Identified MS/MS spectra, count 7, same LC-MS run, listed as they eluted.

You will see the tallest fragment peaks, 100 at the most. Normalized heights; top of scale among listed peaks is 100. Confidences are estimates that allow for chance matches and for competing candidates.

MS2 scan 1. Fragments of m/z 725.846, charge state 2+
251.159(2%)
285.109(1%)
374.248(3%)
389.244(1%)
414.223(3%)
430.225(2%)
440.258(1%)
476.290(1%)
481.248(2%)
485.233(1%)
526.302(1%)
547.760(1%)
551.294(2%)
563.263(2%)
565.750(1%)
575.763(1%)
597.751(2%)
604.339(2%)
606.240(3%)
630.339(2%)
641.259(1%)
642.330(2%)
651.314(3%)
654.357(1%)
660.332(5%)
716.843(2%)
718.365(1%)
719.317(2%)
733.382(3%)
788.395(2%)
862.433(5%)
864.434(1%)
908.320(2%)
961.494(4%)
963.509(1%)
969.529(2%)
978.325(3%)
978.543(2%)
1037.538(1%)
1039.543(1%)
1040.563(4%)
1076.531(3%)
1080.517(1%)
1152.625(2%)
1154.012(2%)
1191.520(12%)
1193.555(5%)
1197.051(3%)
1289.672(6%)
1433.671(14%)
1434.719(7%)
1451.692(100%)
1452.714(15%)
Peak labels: 374.248 = y3 | 604.339 = y5 | 733.382 = y6 | 862.433 = y7 | 961.494 = y8 | 481.248 = y8^2 | 1076.531 = y9 | 660.332 = y11^2 | 651.314 = y11-18^2 | 716.843 = prec-18^2
Candidate sequences:
  MKDDVEEETKAR	90%
Explained intensity: 12%; Source protein: tRNA-2-methylthio-N(6)-dimethylallyladenosine synthase (miaB, A5FIU2); Residues the ladder does not order: K2-D3, E8-T9, K10-R12

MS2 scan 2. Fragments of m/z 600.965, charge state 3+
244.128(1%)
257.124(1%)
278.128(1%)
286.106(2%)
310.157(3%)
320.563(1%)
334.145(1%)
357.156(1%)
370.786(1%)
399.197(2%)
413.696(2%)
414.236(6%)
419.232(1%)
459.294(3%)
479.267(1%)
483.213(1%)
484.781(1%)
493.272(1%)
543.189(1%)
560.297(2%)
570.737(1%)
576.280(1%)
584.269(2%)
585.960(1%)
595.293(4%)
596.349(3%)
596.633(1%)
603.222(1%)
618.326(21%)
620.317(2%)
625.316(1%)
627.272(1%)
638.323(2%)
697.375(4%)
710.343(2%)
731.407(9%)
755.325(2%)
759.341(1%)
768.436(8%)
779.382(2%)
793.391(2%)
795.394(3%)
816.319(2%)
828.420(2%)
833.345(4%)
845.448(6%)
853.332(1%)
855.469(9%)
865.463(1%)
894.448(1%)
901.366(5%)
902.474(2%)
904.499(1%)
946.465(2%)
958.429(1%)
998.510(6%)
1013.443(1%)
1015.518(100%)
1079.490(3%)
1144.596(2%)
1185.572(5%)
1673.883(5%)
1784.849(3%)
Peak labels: 459.294 = y4 | 596.349 = y5 | 768.436 = y7 | 855.469 = y8 | 484.781 = y9^2 | 779.382 = y14^2 | 244.128 = b2 | 833.345 = b7 | 419.232 = y8-18^2 | 816.319 = b7-17 | 595.293 = prec-17^3
Candidate sequences:
  KDSWSDNISATHIQAK	90%
Explained intensity: 14%; Source protein: TonB-dependent receptor (Fjoh_2098, A5FI41); Residues the ladder does not order: K1-D2, S3-N7, A10-T11, I13-K16

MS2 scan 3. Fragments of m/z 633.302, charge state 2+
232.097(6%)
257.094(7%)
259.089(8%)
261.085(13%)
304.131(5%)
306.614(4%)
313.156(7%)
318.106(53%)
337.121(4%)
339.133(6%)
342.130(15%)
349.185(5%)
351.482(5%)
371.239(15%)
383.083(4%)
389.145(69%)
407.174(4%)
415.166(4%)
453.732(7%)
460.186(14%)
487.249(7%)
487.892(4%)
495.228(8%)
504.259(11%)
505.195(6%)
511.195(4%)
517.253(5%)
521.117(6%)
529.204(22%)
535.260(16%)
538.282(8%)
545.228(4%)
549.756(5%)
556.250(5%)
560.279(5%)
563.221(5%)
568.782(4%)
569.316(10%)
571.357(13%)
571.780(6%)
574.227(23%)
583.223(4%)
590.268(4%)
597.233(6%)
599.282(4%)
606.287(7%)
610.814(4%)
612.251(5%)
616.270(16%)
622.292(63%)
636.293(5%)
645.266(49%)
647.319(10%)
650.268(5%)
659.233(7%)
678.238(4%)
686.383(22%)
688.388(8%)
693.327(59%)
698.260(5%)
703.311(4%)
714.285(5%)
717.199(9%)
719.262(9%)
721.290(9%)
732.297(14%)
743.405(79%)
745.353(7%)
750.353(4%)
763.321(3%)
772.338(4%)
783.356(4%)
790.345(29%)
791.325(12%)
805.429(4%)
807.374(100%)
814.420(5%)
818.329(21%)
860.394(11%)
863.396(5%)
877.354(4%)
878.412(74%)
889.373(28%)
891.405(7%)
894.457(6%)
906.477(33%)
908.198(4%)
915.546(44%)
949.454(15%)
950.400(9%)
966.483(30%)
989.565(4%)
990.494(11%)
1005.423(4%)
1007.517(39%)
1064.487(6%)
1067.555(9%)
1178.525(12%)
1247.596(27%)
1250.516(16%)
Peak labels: 371.239 = y3 | 571.357 = y5 | 686.383 = y6 | 743.405 = y7 | 906.477 = y8 | 453.732 = y8^2 | 1007.517 = y9 | 504.259 = y9^2 | 568.782 = y10^2 | 259.089 = b2 | 990.494 = y9-17 | 342.130 = b3-18 | 505.195 = b4-18 | 877.354 = b8-18
Candidate sequences:
  EETYGDISPVR	99%
Explained intensity: 19%; Source protein: tRNA-2-methylthio-N(6)-dimethylallyladenosine synthase (miaB, A5FIU2); Residues the ladder does not order: I7-S8, P9-R11

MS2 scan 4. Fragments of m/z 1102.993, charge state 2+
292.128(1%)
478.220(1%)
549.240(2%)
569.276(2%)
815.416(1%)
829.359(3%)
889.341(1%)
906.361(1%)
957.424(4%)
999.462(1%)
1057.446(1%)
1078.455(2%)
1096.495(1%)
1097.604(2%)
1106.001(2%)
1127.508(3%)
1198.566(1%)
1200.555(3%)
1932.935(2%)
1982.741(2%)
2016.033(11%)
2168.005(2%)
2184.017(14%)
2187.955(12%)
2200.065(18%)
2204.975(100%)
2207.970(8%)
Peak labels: 569.276 = y4 | 829.359 = y6 | 999.462 = y8 | 1127.508 = y9 | 1198.566 = y10 | 957.424 = y16^2 | 292.128 = b2 | 549.240 = b4 | 906.361 = b7 | 1078.455 = b9 | 889.341 = b7-17 | 2204.975 = prec
Candidate sequences:
  YQWANNETAQGIEMYC[+57.0215]VK	90%
Explained intensity: 60%; Source protein: SMI1/KNR4 family protein (SAMN05444388_11049, A0A1M5SLN3); Residues the ladder does not order: Y1-Q2, W3-A4, N5-E7, G11-I12, E13-M14, Y15-K18

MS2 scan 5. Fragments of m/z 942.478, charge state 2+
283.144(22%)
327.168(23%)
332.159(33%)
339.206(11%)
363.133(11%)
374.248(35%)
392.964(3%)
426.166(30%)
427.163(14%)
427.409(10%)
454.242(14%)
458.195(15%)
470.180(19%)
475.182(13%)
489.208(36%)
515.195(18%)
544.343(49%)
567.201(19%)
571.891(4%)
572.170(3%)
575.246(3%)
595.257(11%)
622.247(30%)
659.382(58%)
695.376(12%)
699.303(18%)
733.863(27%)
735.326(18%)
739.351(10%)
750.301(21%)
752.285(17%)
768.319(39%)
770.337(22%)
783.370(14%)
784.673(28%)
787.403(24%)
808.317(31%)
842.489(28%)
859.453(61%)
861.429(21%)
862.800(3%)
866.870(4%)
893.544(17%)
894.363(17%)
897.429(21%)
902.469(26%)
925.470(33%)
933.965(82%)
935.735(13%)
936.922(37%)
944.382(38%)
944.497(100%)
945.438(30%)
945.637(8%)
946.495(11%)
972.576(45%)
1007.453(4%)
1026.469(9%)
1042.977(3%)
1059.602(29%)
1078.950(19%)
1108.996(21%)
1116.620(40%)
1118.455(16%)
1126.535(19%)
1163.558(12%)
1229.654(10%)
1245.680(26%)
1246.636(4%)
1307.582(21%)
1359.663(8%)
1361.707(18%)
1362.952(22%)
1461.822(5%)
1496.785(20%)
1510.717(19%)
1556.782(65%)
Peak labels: 544.343 = y5 | 659.382 = y6 | 972.576 = y9 | 1059.602 = y10 | 1116.620 = y11 | 1245.680 = y12 | 787.403 = y15^2 | 426.166 = b3 | 768.319 = b6 | 1510.717 = b14 | 1556.782 = y15-17 | 622.247 = b5-17 | 750.301 = b6-18 | 808.317 = b7-17 | 894.363 = b8-18 | 1007.453 = b9-18 | 283.144 = a2 | 933.965 = prec-17^2
Candidate sequences:
  FYDVNEGSISIDGINIK	99%
Explained intensity: 36%; Source protein: ATP-binding cassette, subfamily B, MsbA (SAMN05444388_10396, A0A1M5KJ47); Residues the ladder does not order: F1-Y2, V4-N5, I9-I11, G13-I14, N15-K17

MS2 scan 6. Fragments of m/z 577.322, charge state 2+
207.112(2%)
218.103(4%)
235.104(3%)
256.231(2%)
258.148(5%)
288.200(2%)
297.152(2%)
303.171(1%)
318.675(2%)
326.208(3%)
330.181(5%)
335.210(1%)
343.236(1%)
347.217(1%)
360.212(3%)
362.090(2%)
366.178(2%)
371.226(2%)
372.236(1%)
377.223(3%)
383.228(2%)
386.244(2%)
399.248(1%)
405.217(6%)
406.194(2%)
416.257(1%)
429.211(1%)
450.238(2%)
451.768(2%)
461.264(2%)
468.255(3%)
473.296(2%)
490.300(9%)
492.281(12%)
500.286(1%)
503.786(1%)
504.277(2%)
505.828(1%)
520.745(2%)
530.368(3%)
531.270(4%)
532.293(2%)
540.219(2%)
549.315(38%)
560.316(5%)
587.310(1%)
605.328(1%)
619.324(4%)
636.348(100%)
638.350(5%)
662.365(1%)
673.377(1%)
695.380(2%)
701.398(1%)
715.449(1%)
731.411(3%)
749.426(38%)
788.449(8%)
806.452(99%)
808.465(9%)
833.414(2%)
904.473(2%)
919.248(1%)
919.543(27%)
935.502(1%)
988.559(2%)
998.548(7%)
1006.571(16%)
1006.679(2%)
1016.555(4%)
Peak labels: 288.200 = y2 | 549.315 = y5 | 636.348 = y6 | 318.675 = y6^2 | 749.426 = y7 | 806.452 = y8 | 919.543 = y9 | 1006.571 = y10 | 503.786 = y10^2 | 235.104 = b2 | 405.217 = b4 | 605.328 = b6 | 532.293 = y5-17 | 619.324 = y6-17 | 731.411 = y7-18 | 788.449 = y8-18 | 988.559 = y10-18 | 330.181 = b3-18 | 500.286 = b5-18 | 587.310 = b6-18 | 207.112 = a2 | 371.226 = int SLGL
Candidate sequences:
  FSLGLSGGFLR	99%
Explained intensity: 73%; Residues the ladder does not order: G7-F9, L10-R11

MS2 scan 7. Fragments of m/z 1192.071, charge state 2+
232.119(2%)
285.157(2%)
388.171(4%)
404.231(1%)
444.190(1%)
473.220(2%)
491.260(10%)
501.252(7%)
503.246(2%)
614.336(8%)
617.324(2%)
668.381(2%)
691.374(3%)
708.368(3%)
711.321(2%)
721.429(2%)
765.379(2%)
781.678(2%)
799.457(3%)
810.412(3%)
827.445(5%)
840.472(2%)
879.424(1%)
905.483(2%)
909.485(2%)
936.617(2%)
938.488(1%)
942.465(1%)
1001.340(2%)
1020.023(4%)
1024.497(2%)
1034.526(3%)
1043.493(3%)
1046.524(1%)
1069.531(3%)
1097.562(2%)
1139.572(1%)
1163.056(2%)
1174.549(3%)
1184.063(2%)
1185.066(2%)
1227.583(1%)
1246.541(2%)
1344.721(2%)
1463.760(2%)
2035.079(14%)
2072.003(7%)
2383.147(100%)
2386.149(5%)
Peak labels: 404.231 = y4 | 491.260 = y5 | 691.374 = y7 | 909.485 = y9 | 1024.497 = y10 | 1069.531 = y21^2 | 388.171 = b5 | 501.252 = b6 | 614.336 = b7 | 827.445 = b9 | 942.465 = b10 | 810.412 = b9-17 | 1139.572 = b12-18 | 799.457 = a9 | 2383.147 = prec
Candidate sequences:
  GGMAAILNVDTNMADFATVSATGR	90%
Explained intensity: 63%; Source protein: Protein involved in gliding motility SprA (SAMN05444388_101261, A0A1M5G5I4); Residues the ladder does not order: G1-M3, N8-V9, T11-A14, F16-A17, T18-V19, A21-R24

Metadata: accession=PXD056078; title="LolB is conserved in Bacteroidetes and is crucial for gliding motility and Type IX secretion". Sample from Flavobacterium johnsoniae. Protease for the digest: trypsin. What were the spectra measured on? timsTOF Pro.